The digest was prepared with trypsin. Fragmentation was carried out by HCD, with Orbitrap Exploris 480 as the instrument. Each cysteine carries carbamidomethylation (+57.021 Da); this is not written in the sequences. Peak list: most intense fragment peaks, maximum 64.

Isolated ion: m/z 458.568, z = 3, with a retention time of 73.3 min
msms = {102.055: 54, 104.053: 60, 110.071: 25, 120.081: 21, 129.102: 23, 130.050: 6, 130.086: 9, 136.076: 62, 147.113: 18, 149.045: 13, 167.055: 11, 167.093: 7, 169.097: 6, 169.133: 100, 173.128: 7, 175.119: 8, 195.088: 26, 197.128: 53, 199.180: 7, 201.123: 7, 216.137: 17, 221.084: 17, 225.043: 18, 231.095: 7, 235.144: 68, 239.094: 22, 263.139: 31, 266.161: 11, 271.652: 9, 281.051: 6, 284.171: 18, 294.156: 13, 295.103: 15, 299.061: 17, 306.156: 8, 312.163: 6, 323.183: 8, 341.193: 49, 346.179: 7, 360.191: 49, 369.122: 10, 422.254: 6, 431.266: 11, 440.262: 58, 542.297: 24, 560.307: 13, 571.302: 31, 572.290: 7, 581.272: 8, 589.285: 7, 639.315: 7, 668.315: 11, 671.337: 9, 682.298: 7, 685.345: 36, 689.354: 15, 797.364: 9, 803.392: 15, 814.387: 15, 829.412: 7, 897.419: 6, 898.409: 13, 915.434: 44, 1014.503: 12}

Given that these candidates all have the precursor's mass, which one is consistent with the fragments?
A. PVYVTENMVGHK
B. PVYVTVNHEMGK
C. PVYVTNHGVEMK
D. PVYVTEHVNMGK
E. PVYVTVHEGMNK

Answer: A, PVYVTENMVGHK.

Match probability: 99%
Peaks accounted for: 102.055 imm(E), 104.053 imm(M), 110.071 imm(H), 129.102 y1-H2O, 130.086 y1-NH3, 136.076 imm(Y), 147.113 y1, 167.093 GH-CO internal, 169.133 a2, 173.128 VT-CO internal, 195.088 GH internal, 197.128 b2, 201.123 VT internal, 235.144 VY-CO internal, 263.139 VY internal, 266.161 y2-H2O, 284.171 y2, 294.156 VGH internal, 323.183 y3-H2O, 341.193 y3, 360.191 b3, 422.254 y4-H2O, 440.262 y4, 542.297 b5-H2O, 560.307 b5, 571.302 y5, 589.285 y10++, 668.315 y6-NH3, 671.337 b6-H2O, 685.345 y6, 689.354 b6, 797.364 y7-NH3, 803.392 b7, 814.387 y7, 897.419 y8-H2O, 898.409 y8-NH3, 915.434 y8, 1014.503 y9